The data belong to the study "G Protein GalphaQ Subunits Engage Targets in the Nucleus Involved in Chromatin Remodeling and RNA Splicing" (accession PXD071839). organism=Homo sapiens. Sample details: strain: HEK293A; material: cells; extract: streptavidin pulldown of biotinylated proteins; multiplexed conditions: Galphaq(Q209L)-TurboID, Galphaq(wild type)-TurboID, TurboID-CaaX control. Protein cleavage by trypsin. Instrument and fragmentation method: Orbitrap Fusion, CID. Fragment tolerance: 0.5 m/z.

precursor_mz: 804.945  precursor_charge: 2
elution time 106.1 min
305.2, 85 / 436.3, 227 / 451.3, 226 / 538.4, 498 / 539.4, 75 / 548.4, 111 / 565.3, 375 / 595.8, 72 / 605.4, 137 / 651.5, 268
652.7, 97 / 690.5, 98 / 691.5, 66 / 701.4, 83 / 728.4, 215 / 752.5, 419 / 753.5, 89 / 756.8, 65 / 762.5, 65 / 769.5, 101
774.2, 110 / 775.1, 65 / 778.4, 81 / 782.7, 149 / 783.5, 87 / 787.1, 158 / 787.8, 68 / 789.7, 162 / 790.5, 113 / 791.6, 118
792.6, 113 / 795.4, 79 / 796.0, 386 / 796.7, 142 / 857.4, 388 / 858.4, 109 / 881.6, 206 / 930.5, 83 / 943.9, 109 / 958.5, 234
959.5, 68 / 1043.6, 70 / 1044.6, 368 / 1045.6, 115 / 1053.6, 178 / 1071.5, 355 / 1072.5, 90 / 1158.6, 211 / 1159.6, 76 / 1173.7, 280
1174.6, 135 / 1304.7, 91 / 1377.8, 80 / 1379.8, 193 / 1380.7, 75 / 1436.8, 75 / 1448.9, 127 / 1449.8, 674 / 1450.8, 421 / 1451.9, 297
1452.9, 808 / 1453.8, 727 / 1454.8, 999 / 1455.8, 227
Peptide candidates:
  (tmtpro)-MEYETLSK(tmtpro)	0.99
Modified residues: a TMTpro tag on the N-terminus and a TMTpro tag on K8
Elemental formula: C59[13C]14H119N11[15N]4O22S
Intensity explained: 44%
Backbone bonds with an ion: 7 of 7
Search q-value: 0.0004
From protein: Golgin subfamily B member 1 (GOLGB1, Q14789)
Residues: 1733-1740
Order not fixed by the main ion series: none
Fragment assignments: 436.3: b1; 451.3: y1; 538.4: y2; 539.4: y2 isotope; 565.3: b2; 651.5: y3; 652.7: y3 isotope; 728.4: b3; 752.5: y4; 753.5: y4 isotope; 796.0: parent-H2O++; 857.4: b4; 858.4: b4 isotope; 881.6: y5; 958.5: b5; 959.5: b5 isotope; 1043.6: a6; 1044.6: y6; 1045.6: y6 isotope; 1053.6: b6-H2O; 1071.5: b6; 1072.5: b6 isotope; 1158.6: b7; 1159.6: b7 isotope; 1173.7: y7; 1174.6: y7 isotope